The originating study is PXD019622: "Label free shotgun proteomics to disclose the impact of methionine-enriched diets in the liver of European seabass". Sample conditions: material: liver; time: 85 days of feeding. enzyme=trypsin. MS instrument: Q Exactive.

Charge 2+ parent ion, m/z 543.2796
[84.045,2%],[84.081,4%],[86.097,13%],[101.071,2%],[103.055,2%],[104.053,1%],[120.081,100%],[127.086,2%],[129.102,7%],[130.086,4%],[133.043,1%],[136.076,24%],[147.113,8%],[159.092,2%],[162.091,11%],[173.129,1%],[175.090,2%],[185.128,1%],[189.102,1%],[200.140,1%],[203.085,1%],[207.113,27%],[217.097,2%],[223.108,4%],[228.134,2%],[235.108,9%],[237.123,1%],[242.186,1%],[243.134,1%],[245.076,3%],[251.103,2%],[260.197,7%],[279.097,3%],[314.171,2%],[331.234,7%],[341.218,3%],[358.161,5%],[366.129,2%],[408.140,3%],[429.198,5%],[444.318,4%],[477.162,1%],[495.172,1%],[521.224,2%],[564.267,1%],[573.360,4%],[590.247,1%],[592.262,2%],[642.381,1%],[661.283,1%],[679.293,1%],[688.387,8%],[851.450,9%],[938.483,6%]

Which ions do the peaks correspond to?
147.113 [y1], 260.197 [y2], 331.234 [y3], 444.318 [y4], 573.360 [y5], 688.387 [y6], 851.450 [y7], 938.483 [y8], 235.108 [b2], 129.102 [y1-H2O], 130.086 [y1-NH3], 242.186 [y2-H2O], 217.097 [b2-H2O], 207.113 [a2], 185.128 [int(LA)], 223.108 [int(SY-CO)], 243.134 [int(EL)], 245.076 [int(DE)], 251.103 [int(SY)], 279.097 [int(YD)], 314.171 [int(ELA)], 358.161 [int(DEL)], 366.129 [int(SYD)], 408.140 [int(YDE)], 429.198 [int(DELA)], 495.172 [int(SYDE)], 521.224 [int(YDEL)], 84.045 [E-H2O immonium], 84.081 [K-NH3 immonium], 86.097 [L/I immonium], 120.081 [F immonium], 136.076 [Y immonium]

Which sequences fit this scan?
FSYDELALK
Confidence: 0.99

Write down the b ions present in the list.
b2.

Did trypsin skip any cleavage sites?
No missed sites.

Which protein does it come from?
Lipase (lipf, A0A8P4GRT7), residues 152 to 160 (other genes whose proteins hold it: 1).

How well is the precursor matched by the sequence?
The theoretical value, m/z 543.2793, yields a relative error of +0.5 ppm.